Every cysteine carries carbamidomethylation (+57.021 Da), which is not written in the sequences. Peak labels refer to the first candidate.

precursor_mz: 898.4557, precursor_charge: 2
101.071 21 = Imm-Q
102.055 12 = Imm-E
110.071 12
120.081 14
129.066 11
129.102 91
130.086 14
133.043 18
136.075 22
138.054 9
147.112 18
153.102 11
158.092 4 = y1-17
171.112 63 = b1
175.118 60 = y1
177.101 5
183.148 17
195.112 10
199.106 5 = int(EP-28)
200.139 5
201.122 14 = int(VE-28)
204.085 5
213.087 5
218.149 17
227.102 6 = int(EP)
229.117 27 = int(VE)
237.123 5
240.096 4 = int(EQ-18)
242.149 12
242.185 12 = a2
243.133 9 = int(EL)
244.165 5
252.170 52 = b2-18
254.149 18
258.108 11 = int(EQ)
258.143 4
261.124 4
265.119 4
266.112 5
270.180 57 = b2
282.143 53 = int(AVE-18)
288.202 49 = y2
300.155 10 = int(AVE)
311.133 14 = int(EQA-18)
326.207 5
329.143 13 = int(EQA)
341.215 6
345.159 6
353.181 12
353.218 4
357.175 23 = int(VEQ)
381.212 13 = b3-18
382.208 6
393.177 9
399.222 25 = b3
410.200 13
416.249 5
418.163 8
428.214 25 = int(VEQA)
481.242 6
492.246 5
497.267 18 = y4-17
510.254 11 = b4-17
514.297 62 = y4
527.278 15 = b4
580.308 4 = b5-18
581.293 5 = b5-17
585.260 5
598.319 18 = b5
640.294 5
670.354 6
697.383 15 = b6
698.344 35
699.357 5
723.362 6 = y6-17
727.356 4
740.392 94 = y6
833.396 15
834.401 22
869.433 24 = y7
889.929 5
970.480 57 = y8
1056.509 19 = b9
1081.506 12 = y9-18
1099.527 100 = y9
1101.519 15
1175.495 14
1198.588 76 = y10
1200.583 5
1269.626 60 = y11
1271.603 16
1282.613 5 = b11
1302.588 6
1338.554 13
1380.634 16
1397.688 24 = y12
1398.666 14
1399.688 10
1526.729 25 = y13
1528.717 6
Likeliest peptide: (ac)-KVEQAVETEPEPELR (high, 99%)
PTMs: acetylation on the N-terminus
Mass error: -1.7 ppm
Matched intensity: 66%
Bonds covered: 12 of 14
Stretches of unproven order: P10-E11, P12-E13

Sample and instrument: The material is from Homo sapiens. Recorded for this sample: run type: fraction series; material: post-mortem brain tissue; clinical group: dementia; fraction: ERLIC fraction 12. Fragmentation | HCD.